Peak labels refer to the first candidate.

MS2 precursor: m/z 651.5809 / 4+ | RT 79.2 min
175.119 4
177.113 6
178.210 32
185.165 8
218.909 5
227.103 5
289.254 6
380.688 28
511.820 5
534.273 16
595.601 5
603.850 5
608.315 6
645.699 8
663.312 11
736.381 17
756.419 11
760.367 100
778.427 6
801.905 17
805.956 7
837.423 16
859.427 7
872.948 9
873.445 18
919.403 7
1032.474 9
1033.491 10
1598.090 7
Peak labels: 175.12 = y(1) +R | 534.27 = y(4) +IMD | 663.31 = y(5) +E | 760.37 = y(6) +P | 380.69 = y(6)^2 | 859.43 = y(7) +V | 919.40 = b(8) | 1032.47 = b(9) +L | 736.38 = b(13)^2 | 801.91 = b(14)^2 +M | 837.42 = b(15)^2 +A | 872.95 = b(16)^2 +A | 227.10 = internal-PE | 873.45 = b(16)^2 13C
Peptide matches:
  GSK[GG]GDC[Carbamidomethyl]TVLKPTLMAAVPEIMDR (confidence 80%)
  GSKGDC[Carbamidomethyl]TVLK[GG]PTLMAAVPEIMDR (confidence 10%)
The doubt is over which residue is modified.
Organism: Homo sapiens

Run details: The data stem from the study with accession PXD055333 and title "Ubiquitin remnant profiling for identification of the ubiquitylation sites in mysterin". The sample was sourced from Homo sapiens. Recorded for this sample: strain: HEK293T; material: cells; extract: K-ε-GG ubiquitin remnant peptide enrichment. The proteins were cleaved with trypsin. Fragmentation by HCD; spectra measured on Orbitrap Fusion Lumos.